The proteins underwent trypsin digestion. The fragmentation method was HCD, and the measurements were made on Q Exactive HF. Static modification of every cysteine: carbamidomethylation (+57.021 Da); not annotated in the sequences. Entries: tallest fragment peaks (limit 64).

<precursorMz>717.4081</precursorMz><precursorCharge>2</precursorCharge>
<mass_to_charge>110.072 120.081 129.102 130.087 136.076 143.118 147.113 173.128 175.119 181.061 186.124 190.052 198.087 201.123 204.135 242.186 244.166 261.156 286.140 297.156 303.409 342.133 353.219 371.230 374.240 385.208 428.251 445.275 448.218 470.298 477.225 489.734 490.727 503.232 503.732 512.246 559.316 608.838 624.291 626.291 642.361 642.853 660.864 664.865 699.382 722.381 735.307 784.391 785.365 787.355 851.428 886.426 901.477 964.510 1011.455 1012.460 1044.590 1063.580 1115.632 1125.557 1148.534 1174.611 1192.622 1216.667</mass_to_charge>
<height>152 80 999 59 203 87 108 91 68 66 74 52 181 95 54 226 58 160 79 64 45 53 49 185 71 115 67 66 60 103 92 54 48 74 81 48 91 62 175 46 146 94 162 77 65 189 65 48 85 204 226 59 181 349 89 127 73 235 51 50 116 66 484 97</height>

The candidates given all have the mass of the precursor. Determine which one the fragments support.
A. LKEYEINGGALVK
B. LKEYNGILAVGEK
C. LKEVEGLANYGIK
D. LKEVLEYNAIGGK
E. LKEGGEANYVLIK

D
The counts of b and y ions that match are 6 for A, 6 for B, 9 for C, 15 for D and 8 for E.

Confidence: 0.99
Fragment assignments: y1-H2O = 129.102; y11 = 1192.622; y9 = 964.510; y10 = 1063.580; y8 = 851.428; b2 = 242.186; imm Y = 136.076; y7 = 722.381; b3 = 371.230; y12^2 = 660.864; y3 = 261.156; y1 = 147.113; b4 = 470.298; y6 = 559.316; y2-H2O = 186.124; y4 = 374.240; y5-NH3 = 428.251; y5 = 445.275; y11-H2O = 1174.611; y1-NH3 = 130.087; y2 = 204.135; b3-H2O = 353.219